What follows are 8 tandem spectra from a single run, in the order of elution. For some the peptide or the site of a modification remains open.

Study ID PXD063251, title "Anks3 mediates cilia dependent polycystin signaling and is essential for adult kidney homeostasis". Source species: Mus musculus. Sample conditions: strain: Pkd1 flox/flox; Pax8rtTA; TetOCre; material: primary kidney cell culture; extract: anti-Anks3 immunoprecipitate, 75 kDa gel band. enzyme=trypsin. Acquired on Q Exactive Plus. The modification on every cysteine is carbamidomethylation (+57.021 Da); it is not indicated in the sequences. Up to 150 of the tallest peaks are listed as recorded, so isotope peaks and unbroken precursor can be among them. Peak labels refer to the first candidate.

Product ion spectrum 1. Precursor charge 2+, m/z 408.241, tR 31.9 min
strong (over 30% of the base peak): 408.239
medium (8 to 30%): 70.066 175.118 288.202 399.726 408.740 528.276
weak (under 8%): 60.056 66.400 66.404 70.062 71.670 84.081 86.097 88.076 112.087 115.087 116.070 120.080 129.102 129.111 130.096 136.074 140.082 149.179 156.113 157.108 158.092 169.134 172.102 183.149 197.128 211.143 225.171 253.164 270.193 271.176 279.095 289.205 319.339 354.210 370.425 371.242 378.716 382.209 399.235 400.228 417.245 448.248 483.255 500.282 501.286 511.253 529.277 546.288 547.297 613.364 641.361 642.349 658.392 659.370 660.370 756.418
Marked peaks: none made
Putative IDs: not identified
Precursor neutral mass: 814.467 Da

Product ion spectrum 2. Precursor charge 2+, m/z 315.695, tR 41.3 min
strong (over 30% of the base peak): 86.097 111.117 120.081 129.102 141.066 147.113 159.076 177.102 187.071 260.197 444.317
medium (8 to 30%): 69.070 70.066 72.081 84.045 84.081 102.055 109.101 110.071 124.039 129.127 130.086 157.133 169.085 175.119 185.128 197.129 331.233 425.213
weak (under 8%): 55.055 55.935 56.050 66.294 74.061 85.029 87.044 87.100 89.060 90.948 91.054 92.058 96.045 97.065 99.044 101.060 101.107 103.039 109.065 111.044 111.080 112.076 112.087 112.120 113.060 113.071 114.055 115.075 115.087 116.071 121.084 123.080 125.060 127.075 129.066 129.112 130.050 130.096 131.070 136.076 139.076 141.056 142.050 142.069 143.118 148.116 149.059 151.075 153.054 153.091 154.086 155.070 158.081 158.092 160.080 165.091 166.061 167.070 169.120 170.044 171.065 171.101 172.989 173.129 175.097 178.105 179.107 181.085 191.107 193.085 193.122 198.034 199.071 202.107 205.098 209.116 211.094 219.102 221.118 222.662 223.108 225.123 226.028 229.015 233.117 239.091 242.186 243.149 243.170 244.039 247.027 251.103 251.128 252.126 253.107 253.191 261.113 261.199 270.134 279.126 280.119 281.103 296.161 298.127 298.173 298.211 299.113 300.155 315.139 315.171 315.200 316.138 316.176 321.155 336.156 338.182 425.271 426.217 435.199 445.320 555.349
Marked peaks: none made
Putative IDs: unknown
Precursor neutral mass: 629.375 Da

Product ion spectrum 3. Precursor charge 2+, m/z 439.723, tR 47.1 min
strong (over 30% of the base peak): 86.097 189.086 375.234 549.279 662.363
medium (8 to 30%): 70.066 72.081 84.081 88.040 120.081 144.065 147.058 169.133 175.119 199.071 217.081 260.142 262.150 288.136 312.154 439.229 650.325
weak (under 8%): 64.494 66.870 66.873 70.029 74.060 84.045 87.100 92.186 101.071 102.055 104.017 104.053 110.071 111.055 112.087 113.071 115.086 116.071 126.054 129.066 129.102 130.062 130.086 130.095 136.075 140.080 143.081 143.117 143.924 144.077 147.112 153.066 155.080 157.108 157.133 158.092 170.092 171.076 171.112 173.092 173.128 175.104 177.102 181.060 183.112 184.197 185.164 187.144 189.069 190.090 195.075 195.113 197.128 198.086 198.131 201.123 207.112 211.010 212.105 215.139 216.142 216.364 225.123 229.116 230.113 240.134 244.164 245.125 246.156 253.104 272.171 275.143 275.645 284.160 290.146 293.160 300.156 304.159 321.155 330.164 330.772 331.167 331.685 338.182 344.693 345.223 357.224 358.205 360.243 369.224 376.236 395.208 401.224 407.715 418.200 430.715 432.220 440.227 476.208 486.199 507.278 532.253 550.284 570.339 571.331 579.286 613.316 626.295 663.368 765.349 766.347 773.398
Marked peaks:
175.119 y1 +R
304.159 y2 +E
432.220 y3 +Q
579.286 y4 +F
290.146 y4++
650.325 y5 +A
765.349 y6 +D
229.116 b2 +LD
300.156 b3 +A
157.108 y1-H2O
158.092 y1-NH3
201.123 a2
430.715 p-H2O++
84.045 imm. E-H2O
86.097 imm. L/I
88.040 imm. D
101.071 imm. Q
102.055 imm. E
112.087 imm. R-NH3
120.081 imm. F
87.100 imm. L/I isotope
766.347 y6 isotope
Putative IDs:
1. LDAFQER (confidence 90%)
Calculated monoisotopic mass: 877.4294 Da
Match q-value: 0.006
Taxon: Mus musculus
Precursor neutral mass: 877.431 Da

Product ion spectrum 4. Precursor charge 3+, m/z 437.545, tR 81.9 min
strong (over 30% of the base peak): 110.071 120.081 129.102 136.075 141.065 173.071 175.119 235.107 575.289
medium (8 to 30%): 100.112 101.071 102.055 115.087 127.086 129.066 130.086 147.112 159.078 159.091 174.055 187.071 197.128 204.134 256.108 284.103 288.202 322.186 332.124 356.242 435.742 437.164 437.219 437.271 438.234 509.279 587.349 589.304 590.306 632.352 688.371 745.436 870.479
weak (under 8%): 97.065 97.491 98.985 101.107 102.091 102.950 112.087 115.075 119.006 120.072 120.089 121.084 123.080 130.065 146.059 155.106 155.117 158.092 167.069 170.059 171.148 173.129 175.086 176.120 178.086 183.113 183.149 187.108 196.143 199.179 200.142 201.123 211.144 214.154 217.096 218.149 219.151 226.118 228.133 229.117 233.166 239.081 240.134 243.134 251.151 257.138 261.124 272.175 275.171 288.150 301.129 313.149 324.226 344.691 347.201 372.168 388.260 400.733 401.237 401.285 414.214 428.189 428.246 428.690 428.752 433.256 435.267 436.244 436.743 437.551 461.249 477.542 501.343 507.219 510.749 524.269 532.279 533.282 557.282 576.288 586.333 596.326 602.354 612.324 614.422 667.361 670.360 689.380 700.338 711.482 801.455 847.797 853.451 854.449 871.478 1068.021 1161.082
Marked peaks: none made
Putative IDs: unidentified
Precursor neutral mass: 1309.613 Da

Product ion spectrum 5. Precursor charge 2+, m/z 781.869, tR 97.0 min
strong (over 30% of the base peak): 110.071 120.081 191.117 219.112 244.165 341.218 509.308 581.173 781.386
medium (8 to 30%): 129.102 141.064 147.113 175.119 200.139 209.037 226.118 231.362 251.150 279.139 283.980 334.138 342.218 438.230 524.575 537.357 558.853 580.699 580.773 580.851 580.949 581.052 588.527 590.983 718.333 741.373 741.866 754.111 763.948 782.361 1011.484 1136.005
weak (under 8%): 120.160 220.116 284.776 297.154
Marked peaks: none made
Putative IDs: no peptide assigned
Precursor neutral mass: 1561.723 Da

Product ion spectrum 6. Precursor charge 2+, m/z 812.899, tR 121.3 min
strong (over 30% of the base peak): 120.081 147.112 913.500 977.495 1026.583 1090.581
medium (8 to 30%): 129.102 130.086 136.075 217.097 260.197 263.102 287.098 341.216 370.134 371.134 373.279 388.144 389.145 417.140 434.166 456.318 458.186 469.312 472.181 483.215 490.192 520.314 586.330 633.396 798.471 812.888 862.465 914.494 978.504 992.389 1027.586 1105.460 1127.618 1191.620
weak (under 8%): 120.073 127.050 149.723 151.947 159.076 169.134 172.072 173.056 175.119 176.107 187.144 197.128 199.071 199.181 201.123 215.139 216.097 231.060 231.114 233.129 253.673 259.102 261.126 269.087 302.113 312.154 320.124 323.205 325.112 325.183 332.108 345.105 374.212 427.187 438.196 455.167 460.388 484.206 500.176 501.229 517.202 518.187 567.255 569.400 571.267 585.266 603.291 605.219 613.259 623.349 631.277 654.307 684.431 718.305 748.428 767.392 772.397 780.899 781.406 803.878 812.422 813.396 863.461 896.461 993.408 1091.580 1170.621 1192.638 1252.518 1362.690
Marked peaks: none made
Putative IDs: no peptide assigned
Precursor neutral mass: 1623.783 Da

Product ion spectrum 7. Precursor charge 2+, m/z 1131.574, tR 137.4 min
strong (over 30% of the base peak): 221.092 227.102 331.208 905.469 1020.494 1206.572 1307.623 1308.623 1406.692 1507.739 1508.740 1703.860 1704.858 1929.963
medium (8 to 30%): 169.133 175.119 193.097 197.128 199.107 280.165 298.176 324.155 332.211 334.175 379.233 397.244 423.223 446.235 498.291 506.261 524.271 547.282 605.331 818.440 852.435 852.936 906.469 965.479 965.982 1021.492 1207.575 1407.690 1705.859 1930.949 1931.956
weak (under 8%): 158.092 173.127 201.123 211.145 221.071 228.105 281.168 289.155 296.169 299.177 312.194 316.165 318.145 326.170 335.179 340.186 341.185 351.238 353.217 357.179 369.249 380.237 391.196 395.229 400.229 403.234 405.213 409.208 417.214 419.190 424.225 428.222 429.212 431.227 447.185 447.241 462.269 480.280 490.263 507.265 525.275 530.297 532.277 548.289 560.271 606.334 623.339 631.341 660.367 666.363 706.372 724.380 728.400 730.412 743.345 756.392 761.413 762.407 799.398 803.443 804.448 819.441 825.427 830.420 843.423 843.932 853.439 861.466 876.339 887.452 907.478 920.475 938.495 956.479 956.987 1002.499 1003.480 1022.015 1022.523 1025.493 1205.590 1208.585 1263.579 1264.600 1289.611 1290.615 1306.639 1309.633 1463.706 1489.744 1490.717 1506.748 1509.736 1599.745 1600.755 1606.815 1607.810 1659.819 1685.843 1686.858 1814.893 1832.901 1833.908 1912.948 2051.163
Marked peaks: none made
Putative IDs: no peptide assigned
Precursor neutral mass: 2261.133 Da

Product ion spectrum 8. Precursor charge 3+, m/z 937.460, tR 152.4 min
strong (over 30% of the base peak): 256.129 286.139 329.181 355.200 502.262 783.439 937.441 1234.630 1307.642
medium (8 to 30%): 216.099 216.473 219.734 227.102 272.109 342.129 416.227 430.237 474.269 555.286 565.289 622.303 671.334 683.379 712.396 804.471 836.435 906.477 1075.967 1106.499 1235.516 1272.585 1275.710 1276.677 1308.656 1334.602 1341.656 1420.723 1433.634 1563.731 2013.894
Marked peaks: none made
Putative IDs: no confident match
Precursor neutral mass: 2809.358 Da